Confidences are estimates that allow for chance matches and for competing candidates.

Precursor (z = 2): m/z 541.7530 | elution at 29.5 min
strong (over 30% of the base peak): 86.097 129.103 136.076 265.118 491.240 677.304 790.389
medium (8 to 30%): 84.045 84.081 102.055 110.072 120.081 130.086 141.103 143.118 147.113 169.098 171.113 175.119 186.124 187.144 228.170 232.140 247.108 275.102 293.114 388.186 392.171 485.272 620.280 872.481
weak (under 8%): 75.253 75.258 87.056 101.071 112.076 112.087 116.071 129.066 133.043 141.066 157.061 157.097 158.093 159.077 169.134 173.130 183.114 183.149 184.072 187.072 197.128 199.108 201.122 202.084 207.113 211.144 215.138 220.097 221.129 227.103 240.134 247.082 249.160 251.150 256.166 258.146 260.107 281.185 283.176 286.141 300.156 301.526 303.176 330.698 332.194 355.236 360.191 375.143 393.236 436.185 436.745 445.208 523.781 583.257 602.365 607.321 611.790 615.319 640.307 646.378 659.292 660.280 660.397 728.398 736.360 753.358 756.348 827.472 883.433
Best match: EYLGEVC[+57.0215]GR (confident)
PTMs: carbamidomethylation on C7
Chemical formula: C45H71N13O16S
Precursor error: +4.8 ppm
Share of listed intensity explained: 55%
Bond coverage: 7 of 8
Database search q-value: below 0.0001
Measured neutral mass: 1081.491 Da
Order not fixed by the main ion series: E1-Y2
Marked peaks: y(1) +R at 175.119, y(2) +G at 232.140, y(3) +C[+57.0215] at 392.171, y(4) +V at 491.240, y(5) +E at 620.280, y(6) +G at 677.304, y(7) +L at 790.389, b(2) +EY at 293.114, y(1)-NH3 at 158.093, y(3)-NH3 at 375.143, y(6)-H2O at 659.292, y(6)-NH3 at 660.280, b(2)-H2O at 275.102, b(3)-H2O at 388.186, b(4)-H2O at 445.208, a(1) at 102.055, a(2) at 265.118, internal-LG-CO at 143.118, internal-GE-CO at 159.077, internal-LG at 171.113, internal-GE at 187.072, internal-VC[+57.0215] at 260.107, internal-GEV at 286.141, internal-LGE at 300.156, immonium E-H2O at 84.045, immonium L/I at 86.097, immonium R-NH3 at 112.087, immonium C(cam) at 133.043, immonium Y at 136.076

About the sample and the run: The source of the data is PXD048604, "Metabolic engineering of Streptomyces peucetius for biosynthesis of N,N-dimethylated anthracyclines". The sample was obtained from Streptomyces peucetius subsp. caesius. The digest was prepared with trypsin. The instrument in this experiment was Q Exactive HF; ions were fragmented by HCD.